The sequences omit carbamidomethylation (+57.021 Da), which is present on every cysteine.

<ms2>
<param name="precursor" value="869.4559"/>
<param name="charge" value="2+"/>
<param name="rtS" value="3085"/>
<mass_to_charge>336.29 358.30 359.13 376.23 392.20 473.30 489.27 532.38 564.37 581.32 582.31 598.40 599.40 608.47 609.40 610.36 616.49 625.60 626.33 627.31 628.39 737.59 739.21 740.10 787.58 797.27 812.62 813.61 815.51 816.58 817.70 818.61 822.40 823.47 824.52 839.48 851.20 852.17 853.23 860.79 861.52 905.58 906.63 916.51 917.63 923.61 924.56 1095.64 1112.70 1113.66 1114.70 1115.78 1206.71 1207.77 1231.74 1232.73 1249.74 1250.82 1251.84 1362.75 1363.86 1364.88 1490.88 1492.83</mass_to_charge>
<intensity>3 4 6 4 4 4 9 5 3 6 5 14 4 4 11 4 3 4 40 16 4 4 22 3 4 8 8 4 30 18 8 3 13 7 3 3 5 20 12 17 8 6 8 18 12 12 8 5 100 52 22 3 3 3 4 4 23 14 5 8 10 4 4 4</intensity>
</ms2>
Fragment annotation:
mz,ion
376.23,y3 +QTK
532.38,y5 +GV
815.51,y7 +PW
916.51,y8 +T
1112.70,y10 +PV
1249.74,y11 +H
625.60,y11^2+
739.21,y13^2+ +GK(+42.01)
812.62,y14^2+ +F
489.27,b4
626.33,b5 +H
822.40,b7 +PV
923.61,b8 +T
1206.71,b10 +PW
1362.75,b12 +GV
1490.88,b13 +Q
358.30,y3-18
1095.64,y10-17
1231.74,y11-18
608.47,b5-18
609.40,b5-17
905.58,b8-18
906.63,b8-17
598.40,a5
860.79,precursor-18^2+
610.36,b5-17 13C
627.31,b5 13C
816.58,y7 13C
823.47,b7 13C
917.63,y8 13C
924.56,b8 13C
1113.66,y10 13C
1207.77,b10 13C
1250.82,y11 13C
Best match: NFGK(+42.01)HPVTPWGVQTK
How sure: 99%
Mods: acetylation on K4
Chemical formula: C81H120N22O21
Calculated monoisotopic mass: 1736.8998 Da
Error: -1.5 ppm
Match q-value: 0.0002
Order not shown by the fragments: G3-K4, P6-V7, P9-W10, G11-V12, T14-K15

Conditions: Digested with trypsin. The measurements used LTQ Orbitrap Elite as the mass spectrometer and CID for fragmentation. MS2 resolution: low (0.5 m/z tolerance).